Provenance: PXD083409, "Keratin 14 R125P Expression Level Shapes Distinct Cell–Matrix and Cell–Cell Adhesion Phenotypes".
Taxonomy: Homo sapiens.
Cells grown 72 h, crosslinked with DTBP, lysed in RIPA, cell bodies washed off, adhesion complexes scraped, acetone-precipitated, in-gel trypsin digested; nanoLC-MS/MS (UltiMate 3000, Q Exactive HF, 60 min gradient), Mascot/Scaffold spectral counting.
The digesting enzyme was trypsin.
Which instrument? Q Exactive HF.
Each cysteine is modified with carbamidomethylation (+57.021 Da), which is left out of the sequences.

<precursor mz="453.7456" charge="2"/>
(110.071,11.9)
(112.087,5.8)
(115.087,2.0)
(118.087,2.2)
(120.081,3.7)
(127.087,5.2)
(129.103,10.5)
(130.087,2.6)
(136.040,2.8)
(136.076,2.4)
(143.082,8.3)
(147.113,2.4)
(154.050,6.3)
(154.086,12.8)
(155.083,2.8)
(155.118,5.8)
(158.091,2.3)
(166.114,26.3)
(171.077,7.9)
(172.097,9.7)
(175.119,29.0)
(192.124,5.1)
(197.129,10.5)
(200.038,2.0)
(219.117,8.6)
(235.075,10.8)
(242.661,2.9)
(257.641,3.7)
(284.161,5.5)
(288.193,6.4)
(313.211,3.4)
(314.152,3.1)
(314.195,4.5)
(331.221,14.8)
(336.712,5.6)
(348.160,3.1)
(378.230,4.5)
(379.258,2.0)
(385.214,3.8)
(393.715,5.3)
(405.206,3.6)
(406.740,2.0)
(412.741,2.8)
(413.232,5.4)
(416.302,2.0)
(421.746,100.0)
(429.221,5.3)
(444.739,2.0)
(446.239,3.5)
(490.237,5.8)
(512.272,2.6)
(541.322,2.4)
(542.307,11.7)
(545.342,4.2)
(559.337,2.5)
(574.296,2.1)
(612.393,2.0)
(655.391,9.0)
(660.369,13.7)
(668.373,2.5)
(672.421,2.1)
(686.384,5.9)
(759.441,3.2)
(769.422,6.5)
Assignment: SM(ox)IIDRR
Chance of being right: 99%
Molecular formula: C36H67N13O12S
Calculated mass: 905.4753 Da
Precursor mass error: +1.5 ppm
Bonds covered: 4 of 6
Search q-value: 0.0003
Protein match: Plectin (PLEC, Q15149)
Protein positions: 4329-4335
Species: Homo sapiens
Measured neutral mass: 905.477 Da
Order not fixed by the main ion series: S1-M2, I4-D5
Fragment ions: 112.087 imm(R-NH3); 158.091 y1-NH3; 171.077 b2-CH4SO; 175.119 y1; 235.075 b2; 284.161 b3-CH4SO; 313.211 y2-H2O; 314.195 y2-NH3; 331.221 y2; 336.712 y5(2+); 348.160 b3; 421.746 prec-CH4SO(2+); 429.221 y3-NH3; 444.739 prec-H2O(2+); 512.272 b5-CH4SO; 541.322 y4-H2O; 542.307 y4-NH3; 559.337 y4; 655.391 y5-NH3; 668.373 b6-CH4SO; 672.421 y5